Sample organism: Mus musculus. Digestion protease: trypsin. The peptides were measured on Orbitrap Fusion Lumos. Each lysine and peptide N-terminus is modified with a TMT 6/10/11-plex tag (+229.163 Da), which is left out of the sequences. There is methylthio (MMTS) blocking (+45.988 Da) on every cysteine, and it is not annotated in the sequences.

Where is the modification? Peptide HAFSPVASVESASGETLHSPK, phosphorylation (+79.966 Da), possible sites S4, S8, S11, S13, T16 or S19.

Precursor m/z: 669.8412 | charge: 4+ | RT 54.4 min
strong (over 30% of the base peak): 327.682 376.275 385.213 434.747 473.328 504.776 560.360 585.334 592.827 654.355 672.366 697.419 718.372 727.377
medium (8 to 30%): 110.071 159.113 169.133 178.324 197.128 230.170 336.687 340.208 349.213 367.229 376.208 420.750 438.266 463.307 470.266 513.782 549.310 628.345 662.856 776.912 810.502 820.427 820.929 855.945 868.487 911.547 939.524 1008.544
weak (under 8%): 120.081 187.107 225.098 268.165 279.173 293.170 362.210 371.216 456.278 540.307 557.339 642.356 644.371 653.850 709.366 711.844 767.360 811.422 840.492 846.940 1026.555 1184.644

It is on S11, making the peptide HAFSPVASVES(ph)ASGETLHSPK. With the modification on S11 there is a fit to y9^2 at 592.827, y10^2 at 628.345 and y9 at 1184.644; with it on S13 there is not. Agreement with b8^2 at 513.782, y11^2 at 711.844 and b8 at 1026.555 is found for S11 but not for S8. The signal assigned to y8^2 at 549.310, y9^2 at 592.827 and y10^2 at 628.345 is compatible with S11 and not with T16.

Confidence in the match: 99%
Peak identities: 110.071 H immonium; 120.081 F immonium; 159.113 int. SV-CO; 169.133 int. PV-CO; 187.107 int. SV; 197.128 int. PV; 225.098 int. HS; 230.170 tag ion; 268.165 int. PVA; 293.170 b3^2; 327.682 b4-H2O^2; 336.687 b4^2; 340.208 y4-H2O^2; 349.213 y4^2; 367.229 b1; 376.208 b5-H2O^2; 376.275 y1; 385.213 b5^2; 434.747 b6^2; 438.266 b2; 456.278 y6^2; 470.266 b7^2; 473.328 y2; 504.776 b8-H2O^2; 513.782 b8^2; 540.307 y8-H2O^2; 549.310 y8^2; 557.339 a3; 560.360 y3; 585.334 b3; 592.827 y9^2; 628.345 y10^2; 644.371 a4; 654.355 b4-H2O; 662.856 y11-H3PO4^2; 672.366 b4; 697.419 y4; 711.844 y11^2; 727.377 y12-H3PO4^2; 767.360 y12-H2O^2; 776.912 y13-H3PO4^2; 810.502 y5; 820.427 y14-H3PO4^2; 820.929 y14-H3PO4^2+i; 840.492 a6; 855.945 y15-H3PO4^2; 868.487 b6; 911.547 y6; 939.524 b7; 1008.544 b8-H2O; 1026.555 b8; 1184.644 y9